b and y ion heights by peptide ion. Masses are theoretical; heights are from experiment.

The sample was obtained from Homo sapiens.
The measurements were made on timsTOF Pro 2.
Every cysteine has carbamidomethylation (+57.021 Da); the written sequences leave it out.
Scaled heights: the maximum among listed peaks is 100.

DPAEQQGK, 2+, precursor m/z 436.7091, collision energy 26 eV
213.087 63 b(2)
284.124 76 b(3)
413.167 37 b(4)
460.251 48 y(4)
589.294 73 y(5)
660.331 100 y(6)
669.284 59 b(6)
757.384 15 y(7)

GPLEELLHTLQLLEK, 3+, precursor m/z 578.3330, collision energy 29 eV
491.290 39 y(8)++
502.324 68 y(4)
547.832 19 y(9)++
616.338 56 b(11)++
733.417 22 y(12)++
789.959 100 y(13)++
844.514 37 y(7)

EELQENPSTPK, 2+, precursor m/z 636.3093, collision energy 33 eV
244.166 40 y(2)
259.092 40 b(2)
345.213 20 y(3)
372.177 9 b(3)
500.235 30 b(4)
529.298 40 y(5)
629.278 48 b(5)
643.341 25 y(6)
743.321 34 b(6)
772.384 100 y(7)
900.442 9 y(8)
1013.526 19 y(9)